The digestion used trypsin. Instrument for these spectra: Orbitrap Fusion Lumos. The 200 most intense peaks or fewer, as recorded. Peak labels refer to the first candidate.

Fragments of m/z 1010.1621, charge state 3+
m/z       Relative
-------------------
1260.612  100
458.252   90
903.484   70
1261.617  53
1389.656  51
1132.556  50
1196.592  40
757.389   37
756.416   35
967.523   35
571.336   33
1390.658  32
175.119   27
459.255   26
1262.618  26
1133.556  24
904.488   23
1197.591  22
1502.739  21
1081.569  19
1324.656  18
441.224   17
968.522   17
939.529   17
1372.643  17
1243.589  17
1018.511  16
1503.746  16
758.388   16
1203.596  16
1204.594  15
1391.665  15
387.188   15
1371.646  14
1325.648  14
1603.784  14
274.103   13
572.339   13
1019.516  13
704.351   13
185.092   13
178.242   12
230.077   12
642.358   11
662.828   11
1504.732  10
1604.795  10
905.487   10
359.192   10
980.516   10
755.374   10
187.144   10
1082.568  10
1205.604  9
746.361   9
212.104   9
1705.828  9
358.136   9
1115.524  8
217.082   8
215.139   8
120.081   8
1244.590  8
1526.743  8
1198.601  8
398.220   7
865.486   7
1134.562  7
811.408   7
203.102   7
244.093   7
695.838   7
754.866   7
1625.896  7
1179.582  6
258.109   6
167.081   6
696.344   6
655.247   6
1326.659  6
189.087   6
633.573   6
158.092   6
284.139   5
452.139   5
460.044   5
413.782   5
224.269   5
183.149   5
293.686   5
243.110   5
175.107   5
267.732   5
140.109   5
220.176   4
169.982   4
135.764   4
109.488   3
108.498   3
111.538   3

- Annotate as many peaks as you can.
  F immonium = 120.081, y_1-NH3 = 158.092, internal-TT-CO = 175.107, y_1 = 175.119, internal-TT-H2O = 185.092, internal-TL-CO = 187.144, a_2 = 189.087, internal-TT = 203.102, internal-TL = 215.139, b_2 = 217.082, internal-ND = 230.077, internal-GAN = 243.110, internal-DQ = 244.093, internal-EGA = 258.109, b_3 = 274.103, internal-PW = 284.139, internal-NDQ = 358.136, a_4 = 359.192, b_4 = 387.188, y_3-NH3 = 441.224, y_3 = 458.252, y_3+i = 459.255, y_4 = 571.336, y_4+i = 572.339, b_6 = 642.358, b_12^2 = 662.828, b_13-H2O^2 = 704.351, b_14-H2O^2 = 754.866, b_14-H2O^2+i = 755.374, y_6 = 756.416, b_7 = 757.389, b_7+i = 758.388, b_15-H2O^2 = 811.408, y_7 = 903.484, y_7+i = 904.488, y_7+2i = 905.487, a_9 = 939.529, b_9 = 967.523, b_9+i = 968.522, y_8 = 1018.511, y_8+i = 1019.516, b_10 = 1081.569, b_10+i = 1082.568, y_9-NH3 = 1115.524, y_9 = 1132.556, y_9+i = 1133.556, y_9+2i = 1134.562, b_11 = 1196.592, b_11+i = 1197.591, b_11+2i = 1198.601, y_10 = 1203.596, y_10+i = 1204.594, y_10+2i = 1205.604, y_11-NH3 = 1243.589, y_11-NH3+i = 1244.590, y_11 = 1260.612, y_11+i = 1261.617, y_11+2i = 1262.618, b_12 = 1324.656, b_12+i = 1325.648, b_12+2i = 1326.659, y_12-H2O = 1371.646, y_12-H2O+i = 1372.643, y_12 = 1389.656, y_12+i = 1390.658, y_12+2i = 1391.665, y_13 = 1502.739, y_13+i = 1503.746, b_14 = 1526.743, y_14 = 1603.784, y_14+i = 1604.795

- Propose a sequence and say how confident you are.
  TDGLVRDPINDQTTLEGANDFGQLPWR [high]

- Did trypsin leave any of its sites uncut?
  Missed after R6; count 1.

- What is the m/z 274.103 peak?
  m/z: 274.103 | Ion: b_3 | Description: the first 3 residues (TDG), charge 1+

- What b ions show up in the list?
  b2, b3, b4, b6, b7, b9, b10, b11, b12 and b14.